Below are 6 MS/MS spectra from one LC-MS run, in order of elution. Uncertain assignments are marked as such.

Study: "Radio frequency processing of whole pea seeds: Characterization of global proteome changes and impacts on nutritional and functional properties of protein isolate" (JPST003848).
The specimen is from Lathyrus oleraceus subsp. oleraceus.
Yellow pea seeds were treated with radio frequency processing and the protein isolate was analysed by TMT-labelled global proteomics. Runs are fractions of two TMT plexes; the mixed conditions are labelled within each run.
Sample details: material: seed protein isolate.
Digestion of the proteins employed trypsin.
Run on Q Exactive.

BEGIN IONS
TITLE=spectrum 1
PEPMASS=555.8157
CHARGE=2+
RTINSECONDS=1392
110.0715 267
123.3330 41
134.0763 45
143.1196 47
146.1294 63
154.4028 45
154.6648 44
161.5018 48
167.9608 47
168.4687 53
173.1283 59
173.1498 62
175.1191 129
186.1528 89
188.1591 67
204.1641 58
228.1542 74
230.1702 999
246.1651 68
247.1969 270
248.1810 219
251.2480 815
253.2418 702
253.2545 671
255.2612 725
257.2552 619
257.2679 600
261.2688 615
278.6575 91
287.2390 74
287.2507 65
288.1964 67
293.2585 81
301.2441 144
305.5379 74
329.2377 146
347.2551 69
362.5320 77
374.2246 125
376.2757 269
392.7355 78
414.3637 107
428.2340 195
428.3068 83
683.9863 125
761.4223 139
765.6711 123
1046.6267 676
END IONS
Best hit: none found

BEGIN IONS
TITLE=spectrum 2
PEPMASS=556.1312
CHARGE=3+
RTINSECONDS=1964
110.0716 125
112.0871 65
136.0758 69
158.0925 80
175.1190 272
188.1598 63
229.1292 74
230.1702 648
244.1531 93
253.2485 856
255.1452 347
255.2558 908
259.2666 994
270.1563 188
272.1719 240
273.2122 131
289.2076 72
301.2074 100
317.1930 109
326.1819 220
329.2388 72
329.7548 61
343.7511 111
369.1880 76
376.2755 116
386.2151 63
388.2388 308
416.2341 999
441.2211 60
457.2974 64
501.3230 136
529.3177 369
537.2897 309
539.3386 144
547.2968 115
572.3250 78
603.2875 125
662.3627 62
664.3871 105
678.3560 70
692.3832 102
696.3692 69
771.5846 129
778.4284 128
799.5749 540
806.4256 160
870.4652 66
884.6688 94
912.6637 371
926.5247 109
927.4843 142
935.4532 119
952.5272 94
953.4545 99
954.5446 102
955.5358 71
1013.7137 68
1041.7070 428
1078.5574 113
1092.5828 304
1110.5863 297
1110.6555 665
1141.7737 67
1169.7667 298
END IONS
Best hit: unknown

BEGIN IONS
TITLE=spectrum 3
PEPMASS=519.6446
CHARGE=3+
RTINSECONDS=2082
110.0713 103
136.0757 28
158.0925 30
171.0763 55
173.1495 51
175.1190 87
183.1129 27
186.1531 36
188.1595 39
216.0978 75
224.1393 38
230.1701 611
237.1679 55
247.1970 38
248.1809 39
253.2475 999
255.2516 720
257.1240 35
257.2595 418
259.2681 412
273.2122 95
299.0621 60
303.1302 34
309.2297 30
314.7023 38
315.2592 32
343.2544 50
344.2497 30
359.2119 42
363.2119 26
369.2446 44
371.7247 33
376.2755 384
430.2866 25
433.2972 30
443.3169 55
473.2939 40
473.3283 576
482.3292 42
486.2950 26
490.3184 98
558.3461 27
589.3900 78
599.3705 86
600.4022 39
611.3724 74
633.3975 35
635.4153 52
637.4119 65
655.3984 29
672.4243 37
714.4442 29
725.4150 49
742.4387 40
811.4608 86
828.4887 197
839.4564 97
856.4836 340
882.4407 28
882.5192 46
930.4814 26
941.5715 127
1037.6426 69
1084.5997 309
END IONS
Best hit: (tmt)-RLEGGNLDPK(tmt) - likely, 80%
Assignments:
230.1701,cleaved tag
237.1679,y2^2
314.7023,b3^2
363.2119,b5-NH3^2
371.7247,b5^2
376.2755,y1
473.3283,y2
482.3292,b2-NH3
600.4022,a3
611.3724,b3-NH3
714.4442,a5
725.4150,b5-NH3
742.4387,b5
828.4887,a6
839.4564,b6-NH3
856.4836,b6
1084.5997,b8

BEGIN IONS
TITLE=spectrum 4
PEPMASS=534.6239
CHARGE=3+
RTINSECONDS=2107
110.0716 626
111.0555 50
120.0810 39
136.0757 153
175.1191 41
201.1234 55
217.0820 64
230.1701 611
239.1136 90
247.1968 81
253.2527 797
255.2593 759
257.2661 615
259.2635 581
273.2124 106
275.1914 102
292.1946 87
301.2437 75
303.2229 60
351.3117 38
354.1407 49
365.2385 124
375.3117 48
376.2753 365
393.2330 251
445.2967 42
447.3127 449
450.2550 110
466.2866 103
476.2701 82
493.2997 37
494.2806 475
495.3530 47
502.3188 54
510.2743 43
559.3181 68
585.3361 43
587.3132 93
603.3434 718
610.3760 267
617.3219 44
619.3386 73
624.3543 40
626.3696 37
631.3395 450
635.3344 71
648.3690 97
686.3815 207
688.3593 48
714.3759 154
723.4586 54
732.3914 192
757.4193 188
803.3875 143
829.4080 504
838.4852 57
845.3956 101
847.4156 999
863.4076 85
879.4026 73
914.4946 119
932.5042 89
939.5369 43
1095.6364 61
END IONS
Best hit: none found

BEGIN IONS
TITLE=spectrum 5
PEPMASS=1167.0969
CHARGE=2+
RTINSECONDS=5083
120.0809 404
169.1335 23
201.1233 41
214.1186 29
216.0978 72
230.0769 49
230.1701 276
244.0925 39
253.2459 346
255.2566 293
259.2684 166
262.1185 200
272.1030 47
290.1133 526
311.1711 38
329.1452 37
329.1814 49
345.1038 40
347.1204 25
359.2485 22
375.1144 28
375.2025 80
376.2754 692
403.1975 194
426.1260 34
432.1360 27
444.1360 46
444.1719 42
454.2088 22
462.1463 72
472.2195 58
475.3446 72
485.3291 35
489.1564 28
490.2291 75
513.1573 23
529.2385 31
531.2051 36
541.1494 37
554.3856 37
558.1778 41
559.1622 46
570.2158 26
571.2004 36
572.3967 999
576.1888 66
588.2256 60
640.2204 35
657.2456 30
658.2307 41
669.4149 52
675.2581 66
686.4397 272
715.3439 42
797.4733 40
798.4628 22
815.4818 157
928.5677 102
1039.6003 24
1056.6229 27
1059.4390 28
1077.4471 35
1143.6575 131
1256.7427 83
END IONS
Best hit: no confident match

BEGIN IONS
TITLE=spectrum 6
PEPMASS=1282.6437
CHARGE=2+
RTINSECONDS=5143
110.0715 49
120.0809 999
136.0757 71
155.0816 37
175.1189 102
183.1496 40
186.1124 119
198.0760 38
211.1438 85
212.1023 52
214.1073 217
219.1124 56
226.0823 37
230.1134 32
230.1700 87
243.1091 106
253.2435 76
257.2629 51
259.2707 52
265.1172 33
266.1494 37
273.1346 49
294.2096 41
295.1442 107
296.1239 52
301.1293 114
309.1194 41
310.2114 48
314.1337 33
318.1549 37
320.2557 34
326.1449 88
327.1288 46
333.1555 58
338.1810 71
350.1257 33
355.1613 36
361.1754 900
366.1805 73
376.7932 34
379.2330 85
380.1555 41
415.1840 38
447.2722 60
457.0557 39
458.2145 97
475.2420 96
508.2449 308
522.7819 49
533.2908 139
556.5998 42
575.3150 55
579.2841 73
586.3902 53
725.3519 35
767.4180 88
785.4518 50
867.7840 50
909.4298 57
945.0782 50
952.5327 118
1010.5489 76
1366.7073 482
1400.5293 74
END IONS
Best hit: no confident match